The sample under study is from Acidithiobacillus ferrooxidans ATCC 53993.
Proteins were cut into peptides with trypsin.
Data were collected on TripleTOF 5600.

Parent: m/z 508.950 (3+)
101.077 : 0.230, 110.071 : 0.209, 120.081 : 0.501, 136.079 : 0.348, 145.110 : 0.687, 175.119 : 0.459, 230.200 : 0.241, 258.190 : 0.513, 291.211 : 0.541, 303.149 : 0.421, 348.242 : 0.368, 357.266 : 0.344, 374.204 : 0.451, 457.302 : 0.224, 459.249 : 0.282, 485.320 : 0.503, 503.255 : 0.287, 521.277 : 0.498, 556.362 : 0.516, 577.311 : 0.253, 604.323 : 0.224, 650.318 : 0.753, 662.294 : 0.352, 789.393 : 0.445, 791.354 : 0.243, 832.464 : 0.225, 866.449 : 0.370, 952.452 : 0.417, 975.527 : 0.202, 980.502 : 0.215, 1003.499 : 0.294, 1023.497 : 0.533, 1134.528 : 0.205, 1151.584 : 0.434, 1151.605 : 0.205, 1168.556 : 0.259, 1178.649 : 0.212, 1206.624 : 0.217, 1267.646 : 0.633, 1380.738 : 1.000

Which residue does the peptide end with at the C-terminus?
Arginine, symbol R.

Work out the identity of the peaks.
- 120.081: F immonium
- 145.110: tag ion
- 175.119: y(1)
- 230.200: a(1)
- 258.190: b(1)
- 357.266: b(2)
- 485.320: b(3)
- 521.277: y(4)
- 556.362: b(4)
- 650.318: y(5)
- 789.393: y(6)-NH3
- 952.452: y(7)-NH3
- 1023.497: y(8)-NH3
- 1267.646: y(10)

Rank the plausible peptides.
[iTRAQ4plex]-IVQAYREFAQR (prob. 99%)

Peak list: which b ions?
b1, b2, b3 and b4.